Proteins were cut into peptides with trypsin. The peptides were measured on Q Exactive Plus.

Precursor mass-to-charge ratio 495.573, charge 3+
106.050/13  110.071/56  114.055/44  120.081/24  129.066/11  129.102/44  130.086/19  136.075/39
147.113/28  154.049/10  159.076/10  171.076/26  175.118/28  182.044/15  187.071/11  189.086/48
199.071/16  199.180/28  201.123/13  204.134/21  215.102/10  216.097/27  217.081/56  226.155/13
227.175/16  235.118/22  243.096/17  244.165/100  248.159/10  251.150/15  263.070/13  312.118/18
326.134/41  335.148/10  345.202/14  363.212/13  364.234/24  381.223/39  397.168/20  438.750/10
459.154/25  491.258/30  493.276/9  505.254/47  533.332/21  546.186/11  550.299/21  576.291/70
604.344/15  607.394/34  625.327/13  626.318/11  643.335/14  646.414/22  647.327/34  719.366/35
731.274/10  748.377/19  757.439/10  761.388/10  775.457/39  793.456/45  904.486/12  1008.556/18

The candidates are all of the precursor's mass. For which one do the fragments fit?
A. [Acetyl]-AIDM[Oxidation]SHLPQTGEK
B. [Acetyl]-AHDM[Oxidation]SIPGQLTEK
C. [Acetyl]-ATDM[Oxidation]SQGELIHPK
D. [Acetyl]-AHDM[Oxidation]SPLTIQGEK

C, that is, [Acetyl]-ATDM[Oxidation]SQGELIHPK.

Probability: 99%
Ions assigned:
110.07  immonium H
114.06  b1
129.10  y1-H2O
130.09  y1-NH3
147.11  y1
215.10  b2
226.16  y2-H2O
244.17  y2
312.12  b3-H2O
363.21  y3-H2O
364.23  internal-LIH
381.22  y3
459.15  b4-H2O
493.28  internal-ELIH
546.19  b5-H2O
607.39  y5
731.27  b7-H2O
775.46  y7-H2O
793.46  y7
904.49  y8-NH3
1008.56  y9